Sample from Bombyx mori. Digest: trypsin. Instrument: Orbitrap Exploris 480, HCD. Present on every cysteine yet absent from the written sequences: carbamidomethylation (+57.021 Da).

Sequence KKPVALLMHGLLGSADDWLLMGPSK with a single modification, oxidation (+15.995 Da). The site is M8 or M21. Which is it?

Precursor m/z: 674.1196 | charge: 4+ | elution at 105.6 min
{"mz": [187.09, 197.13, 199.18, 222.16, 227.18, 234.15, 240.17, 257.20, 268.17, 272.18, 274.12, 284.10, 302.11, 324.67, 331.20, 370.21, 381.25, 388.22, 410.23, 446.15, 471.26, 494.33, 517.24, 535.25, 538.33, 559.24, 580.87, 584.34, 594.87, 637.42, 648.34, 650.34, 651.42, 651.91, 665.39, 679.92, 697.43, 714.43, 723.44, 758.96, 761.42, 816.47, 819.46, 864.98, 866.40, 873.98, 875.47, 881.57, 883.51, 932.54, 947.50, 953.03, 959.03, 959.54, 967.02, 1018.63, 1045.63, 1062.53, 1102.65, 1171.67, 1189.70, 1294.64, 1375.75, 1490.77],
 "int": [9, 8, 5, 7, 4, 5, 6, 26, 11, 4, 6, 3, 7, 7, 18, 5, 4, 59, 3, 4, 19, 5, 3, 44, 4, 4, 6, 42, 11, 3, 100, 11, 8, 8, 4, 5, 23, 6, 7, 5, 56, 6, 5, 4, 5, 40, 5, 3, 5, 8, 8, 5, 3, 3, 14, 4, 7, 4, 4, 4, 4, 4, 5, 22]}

Position of the modification: M21. Written out: KKPVALLMHGLLGSADDWLLM(ox)GPSK. Checked against y5 at 535.25, y6 at 648.34 and y7 at 761.42: M21 fits, no fit for M8.

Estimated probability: 99%
Ions assigned: y2 at 234.15, y3 at 331.20, y4 at 388.22, y5 at 535.25, y6 at 648.34, y6^2 at 324.67, y7 at 761.42, y8 at 947.50, y9 at 1062.53, b2 at 257.20, b8 at 881.57, b9 at 1018.63, b10^2 at 538.33, b11^2 at 594.87, b13^2 at 679.92, b14^2 at 723.44, b15^2 at 758.96, b16^2 at 816.47, b17^2 at 873.98, b18^2 at 967.02, y4-18 at 370.21, y5-64 at 471.26, y5-18 at 517.24, y6-64 at 584.34, y7-64 at 697.43, b2-17 at 240.17, b14-18^2 at 714.43, b17-18^2 at 864.98, internal PV at 197.13, internal LL-28 at 199.18, internal LL at 227.18, internal PVA at 268.17, internal DW-28 at 274.12, internal DW at 302.11, internal PVALL at 494.33